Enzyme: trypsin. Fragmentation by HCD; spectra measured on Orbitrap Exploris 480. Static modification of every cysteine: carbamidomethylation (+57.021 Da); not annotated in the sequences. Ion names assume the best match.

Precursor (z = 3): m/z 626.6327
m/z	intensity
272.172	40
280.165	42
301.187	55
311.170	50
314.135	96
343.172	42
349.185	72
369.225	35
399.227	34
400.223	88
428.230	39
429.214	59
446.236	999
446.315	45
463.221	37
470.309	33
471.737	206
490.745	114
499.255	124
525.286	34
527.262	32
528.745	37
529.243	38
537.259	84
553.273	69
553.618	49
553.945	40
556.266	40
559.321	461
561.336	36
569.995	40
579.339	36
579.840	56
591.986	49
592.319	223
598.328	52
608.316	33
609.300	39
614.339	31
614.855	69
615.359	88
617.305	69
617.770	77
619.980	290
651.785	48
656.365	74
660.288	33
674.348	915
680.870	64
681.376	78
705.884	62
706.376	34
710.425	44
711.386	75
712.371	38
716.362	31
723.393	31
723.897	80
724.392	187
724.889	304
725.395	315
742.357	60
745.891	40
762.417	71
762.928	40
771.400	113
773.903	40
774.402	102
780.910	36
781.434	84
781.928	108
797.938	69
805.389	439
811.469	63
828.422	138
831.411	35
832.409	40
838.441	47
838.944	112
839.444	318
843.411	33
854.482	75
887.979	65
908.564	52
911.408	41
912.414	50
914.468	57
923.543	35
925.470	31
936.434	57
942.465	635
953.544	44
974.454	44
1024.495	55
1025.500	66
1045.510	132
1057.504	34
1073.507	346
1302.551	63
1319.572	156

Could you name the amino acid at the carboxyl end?
Arginine, written R.

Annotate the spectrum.
- 349.185: y3
- 446.236: y4
- 559.321: y5
- 280.165: y5 2+
- 674.348: y6
- 805.389: y7
- 936.434: y8
- 470.309: b4
- 771.400: b7
- 828.422: b8
- 942.465: b9
- 471.737: b9 2+
- 1073.507: b10
- 537.259: b10 2+
- 1319.572: b12
- 660.288: b12 2+
- 428.230: y4-H2O
- 429.214: y4-NH3
- 463.221: b9-NH3 2+
- 528.745: b10-NH3 2+
- 1302.551: b12-NH3
- 914.468: a9
- 1045.510: a10
- 343.172: RDA internal
- 529.243: b10-NH3 2+ isotope

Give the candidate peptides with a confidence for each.
VTIRDAN[+0.9840]GNMMDLPSSR - 0.98

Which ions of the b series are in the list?
b4, b7, b8, b9, b10 and b12.

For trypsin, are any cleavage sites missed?
Missed after R4; count 1.

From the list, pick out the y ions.
y3, y4, y5, y6, y7 and y8.

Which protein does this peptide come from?
DNA-directed RNA polymerase subunit beta' (rpoC, Q1D7U2), residues 1064 to 1080.